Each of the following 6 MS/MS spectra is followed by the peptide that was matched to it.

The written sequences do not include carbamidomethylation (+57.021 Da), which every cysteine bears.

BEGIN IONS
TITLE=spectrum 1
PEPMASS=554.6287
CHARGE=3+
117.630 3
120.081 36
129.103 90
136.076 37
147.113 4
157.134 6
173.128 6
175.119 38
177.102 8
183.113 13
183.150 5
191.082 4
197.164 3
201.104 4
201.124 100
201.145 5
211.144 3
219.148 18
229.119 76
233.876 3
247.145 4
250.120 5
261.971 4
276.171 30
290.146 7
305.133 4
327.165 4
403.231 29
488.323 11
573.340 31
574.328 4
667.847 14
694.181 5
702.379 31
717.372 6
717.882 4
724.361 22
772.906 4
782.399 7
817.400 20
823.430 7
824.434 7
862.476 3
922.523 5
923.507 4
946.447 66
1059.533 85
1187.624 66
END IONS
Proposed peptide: VEVFKLEDEGLLDR
Chance of being right: 99%
Next best: n/a
Peaks accounted for: 120.081 (immonium F); 175.119 (y1); 201.124 (a2); 219.148 (int VF-CO); 229.119 (b2); 247.145 (int VF); 276.171 (int FK); 290.146 (y2); 403.231 (y3); 488.323 (int VFKL); 573.340 (y5); 667.847 (y11 2+); 702.379 (y6); 772.906 (y13-H2O 2+); 817.400 (y7); 946.447 (y8); 1059.533 (y9); 1187.624 (y10)

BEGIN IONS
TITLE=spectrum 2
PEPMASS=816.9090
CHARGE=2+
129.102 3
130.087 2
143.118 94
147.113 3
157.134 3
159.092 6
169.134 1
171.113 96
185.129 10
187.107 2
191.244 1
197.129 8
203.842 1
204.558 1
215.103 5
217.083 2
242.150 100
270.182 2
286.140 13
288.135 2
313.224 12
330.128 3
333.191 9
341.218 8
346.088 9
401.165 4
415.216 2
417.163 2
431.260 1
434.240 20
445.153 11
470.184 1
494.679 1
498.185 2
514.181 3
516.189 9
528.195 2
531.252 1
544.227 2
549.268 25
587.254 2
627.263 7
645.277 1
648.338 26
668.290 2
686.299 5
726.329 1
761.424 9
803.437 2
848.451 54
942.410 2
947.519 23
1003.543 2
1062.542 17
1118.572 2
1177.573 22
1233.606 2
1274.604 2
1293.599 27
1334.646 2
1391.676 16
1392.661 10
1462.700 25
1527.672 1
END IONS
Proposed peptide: AVAVDDDVSIVDTWK
Chance of being right: 99%
Next best: n/a
Peaks accounted for: 129.102 (y1-H2O); 130.087 (y1-NH3); 143.118 (a2); 147.113 (y1); 159.092 (immonium W); 171.113 (b2); 187.107 (int VS); 215.103 (int VD); 217.083 (int DT); 242.150 (b3); 270.182 (int VAV); 286.140 (int AVD); 288.135 (int TW); 313.224 (a4); 330.128 (int VDD); 333.191 (y2); 341.218 (b4); 346.088 (int DDD); 401.165 (int AVDD); 415.216 (int DVSI); 417.163 (int DDVS); 434.240 (y3); 445.153 (int VDDD); 531.252 (y4-H2O); 549.268 (y4); 648.338 (y5); 668.290 (b7-H2O); 686.299 (b7); 761.424 (y6); 848.451 (y7); 947.519 (y8); 1062.542 (y9); 1177.573 (y10); 1391.676 (y12); 1462.700 (y13)

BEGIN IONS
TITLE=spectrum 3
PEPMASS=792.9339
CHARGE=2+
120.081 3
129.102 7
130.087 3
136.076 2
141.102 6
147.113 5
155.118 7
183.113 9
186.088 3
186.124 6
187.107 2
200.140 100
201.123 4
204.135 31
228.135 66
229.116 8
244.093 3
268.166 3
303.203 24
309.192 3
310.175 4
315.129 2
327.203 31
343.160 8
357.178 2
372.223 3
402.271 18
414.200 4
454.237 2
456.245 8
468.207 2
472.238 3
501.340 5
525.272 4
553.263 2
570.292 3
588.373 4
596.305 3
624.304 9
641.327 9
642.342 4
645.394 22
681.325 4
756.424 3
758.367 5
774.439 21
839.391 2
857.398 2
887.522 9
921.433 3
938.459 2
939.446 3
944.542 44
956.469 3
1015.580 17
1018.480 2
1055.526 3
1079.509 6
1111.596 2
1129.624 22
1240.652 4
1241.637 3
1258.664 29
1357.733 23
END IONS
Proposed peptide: NIVENAGLEGSVVVGK
Chance of being right: 99%
Next best: n/a
Peaks accounted for: 129.102 (y1-H2O); 130.087 (y1-NH3); 147.113 (y1); 186.088 (int NA); 186.124 (y2-H2O); 187.107 (y2-NH3); 200.140 (a2); 201.123 (int VE-CO); 204.135 (y2); 228.135 (b2); 229.116 (int VE); 244.093 (int EN); 303.203 (y3); 309.192 (b3-H2O); 310.175 (b3-NH3); 315.129 (int ENA); 327.203 (b3); 343.160 (int VEN); 357.178 (int GLEG); 402.271 (y4); 414.200 (int VENA); 456.245 (b4); 501.340 (y5); 553.263 (b5-NH3); 570.292 (b5); 588.373 (y6); 624.304 (b6-NH3); 641.327 (b6); 645.394 (y7); 681.325 (b7-NH3); 756.424 (y8-H2O); 774.439 (y8); 887.522 (y9); 944.542 (y10); 1015.580 (y11); 1129.624 (y12); 1240.652 (y13-H2O); 1241.637 (y13-NH3); 1258.664 (y13); 1357.733 (y14)

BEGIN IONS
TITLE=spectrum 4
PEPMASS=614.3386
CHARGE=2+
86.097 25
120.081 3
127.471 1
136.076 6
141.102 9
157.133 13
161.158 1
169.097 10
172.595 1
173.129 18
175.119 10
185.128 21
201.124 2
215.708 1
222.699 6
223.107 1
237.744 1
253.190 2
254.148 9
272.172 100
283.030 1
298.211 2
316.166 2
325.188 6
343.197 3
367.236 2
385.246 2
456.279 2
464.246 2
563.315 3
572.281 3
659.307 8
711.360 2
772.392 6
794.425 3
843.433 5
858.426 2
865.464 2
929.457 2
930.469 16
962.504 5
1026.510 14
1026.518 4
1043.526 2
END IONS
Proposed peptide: LALSALSNADPR
Chance of being right: 99%
Next best: n/a
Peaks accounted for: 86.097 (immonium L/I); 157.133 (a2); 173.129 (int LS-CO); 175.119 (y1); 185.128 (b2); 201.124 (int LS); 272.172 (y2); 298.211 (b3); 343.197 (int ALSA); 367.236 (b4-H2O); 385.246 (b4); 456.279 (b5); 572.281 (y5); 659.307 (y6); 772.392 (y7); 843.433 (y8); 930.469 (y9); 1026.518 (y10-NH3)

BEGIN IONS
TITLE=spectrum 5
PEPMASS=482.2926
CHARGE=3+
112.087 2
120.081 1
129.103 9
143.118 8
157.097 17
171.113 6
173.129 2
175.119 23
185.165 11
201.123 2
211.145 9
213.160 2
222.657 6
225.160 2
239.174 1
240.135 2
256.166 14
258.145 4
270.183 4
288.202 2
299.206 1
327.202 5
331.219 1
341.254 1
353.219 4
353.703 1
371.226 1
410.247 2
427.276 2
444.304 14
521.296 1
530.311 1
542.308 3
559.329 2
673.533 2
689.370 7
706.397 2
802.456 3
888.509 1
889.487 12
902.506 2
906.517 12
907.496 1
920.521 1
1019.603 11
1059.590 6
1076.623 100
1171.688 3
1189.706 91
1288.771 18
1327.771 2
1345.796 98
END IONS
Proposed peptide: VGVIGLSLFDLRR
Chance of being right: 99%
Next best: n/a
Peaks accounted for: 112.087 (immonium R-NH3); 120.081 (immonium F); 129.103 (a2); 143.118 (int IG-CO); 157.097 (b2); 171.113 (int IG); 173.129 (int LS-CO); 175.119 (y1); 185.165 (int VI-CO); 201.123 (int LS); 213.160 (int VI); 222.657 (y3 2+); 240.135 (int GLS-H2O); 256.166 (b3); 258.145 (int GLS); 270.183 (int GVI); 327.202 (int GVIG); 331.219 (y2); 353.703 (y5 2+); 371.226 (int IGLS); 410.247 (y6 2+); 427.276 (y3-NH3); 444.304 (y3); 542.308 (y4-NH3); 559.329 (y4); 689.370 (y5-NH3); 706.397 (y5); 802.456 (y6-NH3); 888.509 (y7-H2O); 889.487 (y7-NH3); 906.517 (y7); 1019.603 (y8); 1059.590 (y9-NH3); 1076.623 (y9); 1171.688 (y10-H2O); 1189.706 (y10); 1288.771 (y11); 1327.771 (y12-H2O); 1345.796 (y12)

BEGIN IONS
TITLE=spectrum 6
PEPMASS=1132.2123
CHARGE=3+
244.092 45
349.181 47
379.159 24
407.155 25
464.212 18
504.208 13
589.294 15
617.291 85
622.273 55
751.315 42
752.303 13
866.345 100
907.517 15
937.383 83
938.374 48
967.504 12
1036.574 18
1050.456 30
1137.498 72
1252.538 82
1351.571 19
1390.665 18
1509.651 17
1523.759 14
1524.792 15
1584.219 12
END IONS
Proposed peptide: NGAYPLPPGVSSILGVEFSGTVDSLADEGTDSSR
Chance of being right: 90%
Next best: n/a
Peaks accounted for: 349.181 (y3); 464.212 (y4); 622.273 (y6); 751.315 (y7); 866.345 (y8); 937.383 (y9); 1050.456 (y10); 1137.498 (y11); 1252.538 (y12); 1351.571 (y13); 1509.651 (y15)

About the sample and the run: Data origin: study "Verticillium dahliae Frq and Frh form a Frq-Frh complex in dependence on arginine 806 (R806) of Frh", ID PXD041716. Taxonomy: Verticillium dahliae JR2. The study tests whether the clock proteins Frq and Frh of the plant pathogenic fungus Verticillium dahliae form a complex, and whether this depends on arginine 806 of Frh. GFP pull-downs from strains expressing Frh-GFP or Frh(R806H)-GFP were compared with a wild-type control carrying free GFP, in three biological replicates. Enzymatic digestion was performed using trypsin. Tandem mass spectra were obtained on Q Exactive HF. Fragments with a clear isotope pattern were recalculated as singly charged ions.